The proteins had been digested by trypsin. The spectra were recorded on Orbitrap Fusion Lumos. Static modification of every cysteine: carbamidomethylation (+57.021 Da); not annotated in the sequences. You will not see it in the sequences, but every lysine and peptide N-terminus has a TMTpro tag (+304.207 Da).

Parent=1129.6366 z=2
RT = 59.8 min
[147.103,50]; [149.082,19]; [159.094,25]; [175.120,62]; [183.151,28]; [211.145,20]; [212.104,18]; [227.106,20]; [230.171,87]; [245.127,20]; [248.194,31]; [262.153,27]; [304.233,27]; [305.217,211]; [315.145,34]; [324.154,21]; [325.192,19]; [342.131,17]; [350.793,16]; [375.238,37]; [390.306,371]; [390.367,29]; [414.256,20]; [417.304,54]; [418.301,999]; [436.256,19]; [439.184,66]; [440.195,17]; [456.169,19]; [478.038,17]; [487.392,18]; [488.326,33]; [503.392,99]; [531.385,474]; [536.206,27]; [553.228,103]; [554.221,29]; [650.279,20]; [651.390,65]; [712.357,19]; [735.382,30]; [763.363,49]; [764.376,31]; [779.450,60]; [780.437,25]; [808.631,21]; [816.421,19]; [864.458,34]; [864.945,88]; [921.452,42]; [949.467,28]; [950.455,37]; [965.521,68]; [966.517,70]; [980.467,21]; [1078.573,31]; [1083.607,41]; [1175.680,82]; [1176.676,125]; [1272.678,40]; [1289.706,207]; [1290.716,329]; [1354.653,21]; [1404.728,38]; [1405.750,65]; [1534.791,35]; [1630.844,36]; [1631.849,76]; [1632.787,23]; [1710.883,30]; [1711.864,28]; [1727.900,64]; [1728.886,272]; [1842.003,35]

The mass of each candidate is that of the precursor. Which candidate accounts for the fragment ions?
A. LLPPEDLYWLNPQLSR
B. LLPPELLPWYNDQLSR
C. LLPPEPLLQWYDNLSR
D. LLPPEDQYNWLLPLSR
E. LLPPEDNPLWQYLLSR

Answer: E

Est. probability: 99%
Peak identities:
W immonium	159.09
y1	175.12
int(LP-CO)	183.15
int(LP)	211.15
int(NP)	212.10
int(PE)	227.11
y2-NH3	245.13
y2	262.15
cleaved tag	305.22
int(WQ)	315.15
int(NPL)	325.19
int(PED)	342.13
y3	375.24
a1	390.31
b1	418.30
int(PPED)	439.18
y4	488.33
a2	503.39
b2	531.39
int(PPEDN)	553.23
int(PPEDNP)	650.28
y5	651.39
y6	779.45
y14++	864.46
y7	965.52
y7 13C	966.52
b7	1083.61
y9	1175.68
y10-NH3	1272.68
y10	1289.71
y11	1404.73
y13	1630.84
y14-NH3	1710.88
y14	1727.90